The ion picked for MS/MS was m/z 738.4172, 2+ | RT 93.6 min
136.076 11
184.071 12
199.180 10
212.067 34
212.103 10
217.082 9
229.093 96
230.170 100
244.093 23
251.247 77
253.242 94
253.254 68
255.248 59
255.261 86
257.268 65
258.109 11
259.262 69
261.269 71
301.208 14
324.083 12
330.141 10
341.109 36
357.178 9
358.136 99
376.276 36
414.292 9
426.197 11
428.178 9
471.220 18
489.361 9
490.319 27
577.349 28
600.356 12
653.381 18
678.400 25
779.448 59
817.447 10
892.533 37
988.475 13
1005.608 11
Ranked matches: {"NNELLITTSNK[TMT6plex]": "near certain"}
Elemental formula: C60[13C]4H111N16[15N]O22
Error: +0.3 ppm
Protein match: Obscurin-RhoGEF (MGAL_10B050380, A0A8B6D3Z8)
Position in protein: 462-472
Residues whose order the peaks leave open: none
Fragment annotation:
mz,ion
376.276,y1
490.319,y2
577.349,y3
678.400,y4
779.448,y5
892.533,y6
1005.608,y7
229.093,b2
358.136,b3
471.220,b4
212.067,b2-17
341.109,b3-17
330.141,a3
357.178,int. NEL
230.170,cleaved tag

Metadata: The sample comes from Mytilus galloprovincialis. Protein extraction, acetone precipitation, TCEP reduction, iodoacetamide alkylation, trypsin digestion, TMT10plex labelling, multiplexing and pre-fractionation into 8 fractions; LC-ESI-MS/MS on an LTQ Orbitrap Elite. Sample conditions: material: oocytes; multiplexed conditions: seawater control, DMSO 1.5 M, ethylene glycol 1.5 M, each cryoprotectant with flash freezing or monitored slow freezing; fraction: 2. Proteins were cut into peptides with trypsin. Mass spectrometer used: LTQ Orbitrap Elite.